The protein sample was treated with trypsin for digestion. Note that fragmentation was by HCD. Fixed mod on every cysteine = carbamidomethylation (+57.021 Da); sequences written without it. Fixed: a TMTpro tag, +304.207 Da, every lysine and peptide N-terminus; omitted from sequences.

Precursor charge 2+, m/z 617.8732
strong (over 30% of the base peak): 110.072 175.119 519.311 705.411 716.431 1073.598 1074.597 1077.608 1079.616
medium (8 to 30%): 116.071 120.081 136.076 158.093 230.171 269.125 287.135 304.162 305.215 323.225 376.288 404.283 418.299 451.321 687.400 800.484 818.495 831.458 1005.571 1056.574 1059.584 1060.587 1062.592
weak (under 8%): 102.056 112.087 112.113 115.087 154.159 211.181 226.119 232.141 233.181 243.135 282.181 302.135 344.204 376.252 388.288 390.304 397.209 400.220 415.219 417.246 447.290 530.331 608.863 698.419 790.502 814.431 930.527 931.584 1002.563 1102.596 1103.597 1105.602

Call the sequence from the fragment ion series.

Converting the precursor at m/z 617.8732 (2+) to neutral mass gives 1233.732 Da.

y series, C-terminal residue first, counted from water plus a proton (19.018):
y1 175.119: +156.101 = R
y2 304.162: +129.043 = E
y3 417.246: +113.084 = L/I
y4 530.331: +113.085 = L/I
y6 716.431: +186.100 = a gap that fits S + V (order open)
y7 831.458: +115.027 = D
From the final y ion to the full peptide (MH+): 403.28 = V with the terminal +304.21

b ladder as read from the N-terminus, with a proton (1.007) as the base:
b1 404.283: +403.276 = V with the terminal +304.21
b2 519.311: +115.028 = D
b4 705.411: +186.100 = a gap that fits S + V (order open)
b5 818.495: +113.084 = L/I
b6 931.584: +113.089 = L/I
From the final b ion to the full peptide (MH+, water subtracted): 285.14 = a gap that fits E + R, or V + W (order open)

Combined: VD[186.100]LLER. These steps give only the mass of each gap. Leu and Ile weigh the same, so both are written L.

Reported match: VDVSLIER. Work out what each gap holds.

VS weighs 186.100, for the gap of 186.100.
Whole peptide: calculated 1233.725 Da, measured 1233.732.

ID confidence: high
Assigned peaks:
m/z 102.056: E immonium
m/z 112.087: R-NH3 immonium
m/z 158.093: y1-NH3
m/z 175.119: y1
m/z 243.135: internal IE
m/z 287.135: y2-NH3
m/z 302.135: internal DVS
m/z 304.162: y2
m/z 305.215: tag ion
m/z 376.288: a1
m/z 400.220: y3-NH3
m/z 404.283: b1
m/z 415.219: internal DVSL
m/z 417.246: y3
m/z 519.311: b2
m/z 530.331: y4
m/z 608.863: precursor-H2O 2+
m/z 687.400: b4-H2O
m/z 698.419: y6-H2O
m/z 705.411: b4
m/z 716.431: y6
m/z 790.502: a5
m/z 800.484: b5-H2O
m/z 814.431: y7-NH3
m/z 818.495: b5
m/z 831.458: y7
m/z 931.584: b6